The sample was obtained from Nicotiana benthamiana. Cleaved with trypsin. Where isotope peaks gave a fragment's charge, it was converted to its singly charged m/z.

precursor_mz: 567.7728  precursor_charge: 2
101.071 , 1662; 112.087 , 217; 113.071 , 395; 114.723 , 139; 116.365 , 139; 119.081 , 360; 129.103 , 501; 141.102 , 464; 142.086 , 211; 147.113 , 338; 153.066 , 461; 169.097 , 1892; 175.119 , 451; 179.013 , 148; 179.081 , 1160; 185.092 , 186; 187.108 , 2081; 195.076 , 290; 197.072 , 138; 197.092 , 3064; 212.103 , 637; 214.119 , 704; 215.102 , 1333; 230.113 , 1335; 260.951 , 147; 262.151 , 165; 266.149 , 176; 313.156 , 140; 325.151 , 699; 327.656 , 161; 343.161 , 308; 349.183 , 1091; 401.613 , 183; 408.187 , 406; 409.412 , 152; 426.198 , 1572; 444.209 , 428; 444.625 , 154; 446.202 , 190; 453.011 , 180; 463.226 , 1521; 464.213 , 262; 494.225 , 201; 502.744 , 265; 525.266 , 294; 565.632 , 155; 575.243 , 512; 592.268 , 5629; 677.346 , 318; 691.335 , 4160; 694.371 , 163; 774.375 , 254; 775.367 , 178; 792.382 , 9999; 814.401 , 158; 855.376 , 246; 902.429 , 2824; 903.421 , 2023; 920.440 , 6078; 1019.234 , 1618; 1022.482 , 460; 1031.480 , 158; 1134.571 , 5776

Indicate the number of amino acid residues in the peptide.
10 amino acid residues.

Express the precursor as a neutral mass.
A neutral mass of 1133.531 Da follows from (m/z − 1.00728) × 2.

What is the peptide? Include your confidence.
[+42.0106]-ATQTVENSSR
Confidence: almost certain, 99%

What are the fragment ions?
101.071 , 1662 Q immonium; 112.087 , 217 R-17 immonium; 113.071 , 395 unassigned; 114.723 , 139 unassigned; 116.365 , 139 unassigned; 119.081 , 360 unassigned; 129.103 , 501 unassigned; 141.102 , 464 unassigned; 142.086 , 211 unassigned; 147.113 , 338 unassigned; 153.066 , 461 unassigned; 169.097 , 1892 unassigned; 175.119 , 451 y1; 179.013 , 148 unassigned; 179.081 , 1160 unassigned; 185.092 , 186 unassigned; 187.108 , 2081 a2; 195.076 , 290 unassigned; 197.072 , 138 unassigned; 197.092 , 3064 b2-18; 212.103 , 637 internal TQ-18; 214.119 , 704 unassigned; 215.102 , 1333 b2; 230.113 , 1335 internal TQ; 260.951 , 147 unassigned; 262.151 , 165 y2; 266.149 , 176 unassigned; 313.156 , 140 unassigned; 325.151 , 699 b3-18; 327.656 , 161 unassigned; 343.161 , 308 b3; 349.183 , 1091 y3; 401.613 , 183 unassigned; 408.187 , 406 unassigned; 409.412 , 152 unassigned; 426.198 , 1572 b4-18; 444.209 , 428 b4; 444.625 , 154 unassigned; 446.202 , 190 y4-17; 453.011 , 180 unassigned; 463.226 , 1521 y4; 464.213 , 262 unassigned; 494.225 , 201 unassigned; 502.744 , 265 unassigned; 525.266 , 294 b5-18; 565.632 , 155 unassigned; 575.243 , 512 y5-17; 592.268 , 5629 y5; 677.346 , 318 unassigned; 691.335 , 4160 y6; 694.371 , 163 unassigned; 774.375 , 254 y7-18; 775.367 , 178 unassigned; 792.382 , 9999 y7; 814.401 , 158 unassigned; 855.376 , 246 b8-18; 902.429 , 2824 y8-18; 903.421 , 2023 y8-17; 920.440 , 6078 y8; 1019.234 , 1618 unassigned; 1022.482 , 460 unassigned; 1031.480 , 158 unassigned; 1134.571 , 5776 unassigned